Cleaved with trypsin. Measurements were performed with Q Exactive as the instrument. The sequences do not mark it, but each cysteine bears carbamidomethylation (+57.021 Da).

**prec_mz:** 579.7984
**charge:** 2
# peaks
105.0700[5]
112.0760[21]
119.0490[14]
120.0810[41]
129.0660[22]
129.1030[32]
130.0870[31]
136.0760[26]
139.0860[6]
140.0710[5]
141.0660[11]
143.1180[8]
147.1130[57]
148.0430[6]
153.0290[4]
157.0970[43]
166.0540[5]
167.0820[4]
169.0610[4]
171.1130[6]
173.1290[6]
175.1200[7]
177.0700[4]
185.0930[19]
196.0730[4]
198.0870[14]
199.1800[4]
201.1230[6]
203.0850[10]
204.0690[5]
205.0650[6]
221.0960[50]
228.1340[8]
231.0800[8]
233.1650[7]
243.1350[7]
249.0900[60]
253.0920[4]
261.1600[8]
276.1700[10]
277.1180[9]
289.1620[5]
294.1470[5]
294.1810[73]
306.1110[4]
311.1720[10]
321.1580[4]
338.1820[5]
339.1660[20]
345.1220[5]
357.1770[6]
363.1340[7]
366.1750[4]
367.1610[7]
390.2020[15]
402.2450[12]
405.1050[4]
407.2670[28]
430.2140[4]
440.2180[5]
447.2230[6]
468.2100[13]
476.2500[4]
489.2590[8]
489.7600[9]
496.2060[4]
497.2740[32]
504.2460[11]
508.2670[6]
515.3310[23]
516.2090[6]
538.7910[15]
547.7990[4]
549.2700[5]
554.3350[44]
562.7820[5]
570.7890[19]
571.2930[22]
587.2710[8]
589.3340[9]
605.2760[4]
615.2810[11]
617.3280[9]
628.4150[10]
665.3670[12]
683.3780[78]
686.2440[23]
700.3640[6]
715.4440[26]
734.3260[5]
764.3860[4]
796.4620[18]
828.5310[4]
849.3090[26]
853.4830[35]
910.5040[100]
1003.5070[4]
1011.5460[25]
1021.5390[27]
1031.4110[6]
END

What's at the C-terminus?
Lysine, written K.

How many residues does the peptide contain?
10 residues.

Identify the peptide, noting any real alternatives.
- M[Oxidation]TGGIEFLFK [99%]

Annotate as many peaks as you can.
147.11 [y1 +K]; 294.18 [y2 +F]; 407.27 [y3 +L]; 554.34 [y4 +F]; 683.38 [y5 +E]; 796.46 [y6 +I]; 853.48 [y7 +G]; 910.50 [y8 +G]; 1011.55 [y9 +T]; 249.09 [b2 +M[Oxidation]T]; 306.11 [b3 +G]; 363.13 [b4 +G]; 129.10 [y1-18]; 130.09 [y1-17]; 276.17 [y2-18]; 665.37 [y5-18]; 497.27 [y9-18^2]; 185.09 [b2-64]; 231.08 [b2-18]; 345.12 [b4-18]; 734.33 [b7-18]; 221.10 [a2]; 547.80 [precursor-64^2]; 570.79 [precursor-18^2]; 143.12 [internal GI-28]; 171.11 [internal GI]; 228.13 [internal GGI]; 233.17 [internal FL-28]; 243.14 [internal IE]; 261.16 [internal FL]; 277.12 [internal EF]; 357.18 [internal GGIE]; 390.20 [internal IEF]; 447.22 [internal GIEF]; 120.08 [imm. F]; 571.29 [precursor-18^2 13C]